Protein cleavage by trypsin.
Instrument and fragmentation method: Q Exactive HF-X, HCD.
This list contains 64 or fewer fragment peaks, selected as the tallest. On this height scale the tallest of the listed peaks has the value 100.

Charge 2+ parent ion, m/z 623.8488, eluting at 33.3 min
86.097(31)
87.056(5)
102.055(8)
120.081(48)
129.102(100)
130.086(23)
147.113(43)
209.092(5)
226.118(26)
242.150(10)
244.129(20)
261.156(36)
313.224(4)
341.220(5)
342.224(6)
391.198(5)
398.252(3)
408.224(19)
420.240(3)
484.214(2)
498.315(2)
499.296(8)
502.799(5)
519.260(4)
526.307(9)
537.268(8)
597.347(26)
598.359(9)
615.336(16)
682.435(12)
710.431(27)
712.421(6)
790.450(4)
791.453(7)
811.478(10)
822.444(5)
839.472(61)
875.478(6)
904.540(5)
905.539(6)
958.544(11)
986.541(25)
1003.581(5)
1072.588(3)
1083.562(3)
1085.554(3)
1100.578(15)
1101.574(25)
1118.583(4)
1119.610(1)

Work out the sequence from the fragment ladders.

Precursor m/z = 623.8488, charge = 2+, neutral mass = 1245.683 Da.

y series (read from the C-terminus; start 19.018, water plus a proton):
y1 147.113: +128.095 = K
y2 261.156: +114.043 = N
y3 408.224: +147.068 = F
y4 537.268: +129.044 = E
From the end of the y ladder to the whole peptide (MH+): 709.42 = residues not identified by this step

Here is the b series, read from the N-terminus and starting from a proton (1.007):
b 398.252: +397.245 = residues not identified by this step
b 526.307: +128.055 = Q
b 597.347: +71.040 = A
b 710.431: +113.084 = L/I
b 839.472: +129.041 = E
b 986.541: +147.069 = F
b 1100.578: +114.037 = N
How far from the last b ion to MH+ minus water? 128.10 = K

What the steps support is [gap 397.245]QALEFNK; they leave the rest open. Read L as L or I.

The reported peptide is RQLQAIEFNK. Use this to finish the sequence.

397.245 Da is RQL, whose residues add up to 397.244.
Calculated mass 1245.683 Da; observed 1245.683 Da.

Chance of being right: 99%
Peaks accounted for:
- y1, 147.113
- y2, 261.156
- y3, 408.224
- y4, 537.268
- b3, 398.252
- b4, 526.307
- b5, 597.347
- b6, 710.431
- b7, 839.472
- b7++, 420.240
- b8, 986.541
- b9, 1100.578
- y1-H2O, 129.102
- y1-NH3, 130.086
- y2-NH3, 244.129
- y3-NH3, 391.198
- y4-H2O, 519.260
- b7-NH3, 822.444
- b9-NH3, 1083.562
- a4, 498.315
- a6, 682.435
- a7, 811.478
- a8, 958.544
- a9, 1072.588
- p-NH3++, 615.336
- int. QL, 242.150
- Imm-L/I, 86.097
- Imm-N, 87.056
- Imm-E, 102.055
- Imm-F, 120.081